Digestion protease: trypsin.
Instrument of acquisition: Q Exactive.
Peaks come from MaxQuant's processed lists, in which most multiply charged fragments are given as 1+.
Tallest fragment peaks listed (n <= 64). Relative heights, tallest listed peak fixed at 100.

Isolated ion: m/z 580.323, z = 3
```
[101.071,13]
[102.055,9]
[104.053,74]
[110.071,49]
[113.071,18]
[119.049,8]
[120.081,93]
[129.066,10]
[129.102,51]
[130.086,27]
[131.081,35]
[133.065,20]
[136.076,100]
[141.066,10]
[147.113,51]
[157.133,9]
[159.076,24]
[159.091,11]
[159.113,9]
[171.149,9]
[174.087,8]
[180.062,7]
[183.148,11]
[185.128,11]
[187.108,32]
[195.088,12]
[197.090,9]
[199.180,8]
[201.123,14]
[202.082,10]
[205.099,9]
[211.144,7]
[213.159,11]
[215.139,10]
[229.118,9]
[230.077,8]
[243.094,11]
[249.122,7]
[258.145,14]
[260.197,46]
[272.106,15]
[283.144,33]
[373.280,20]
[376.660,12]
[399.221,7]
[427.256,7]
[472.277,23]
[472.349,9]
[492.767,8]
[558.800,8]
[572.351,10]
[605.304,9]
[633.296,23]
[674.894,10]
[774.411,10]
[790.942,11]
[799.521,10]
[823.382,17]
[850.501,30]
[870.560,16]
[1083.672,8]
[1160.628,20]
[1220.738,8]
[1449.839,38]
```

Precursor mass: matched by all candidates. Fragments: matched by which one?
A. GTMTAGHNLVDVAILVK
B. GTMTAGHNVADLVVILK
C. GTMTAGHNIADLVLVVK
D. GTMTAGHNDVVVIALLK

Best fit: B

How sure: firm, 99%
Ion assignments:
104.053	Imm-M
110.071	Imm-H
129.102	y(1)-H2O
130.086	y(1)-NH3
131.081	a(2)
141.066	b(2)-H2O
147.113	y(1)
159.076	b(2)
260.197	y(2)
272.106	b(3)-H2O
373.280	y(3)
376.660	b(8)-H2O++
399.221	VADL internal
427.256	DLVV internal
472.349	y(4)
674.894	y(13)++
790.942	y(15)++
799.521	y(7)
870.560	y(8)
1083.672	y(10)
1220.738	y(11)
1449.839	y(14)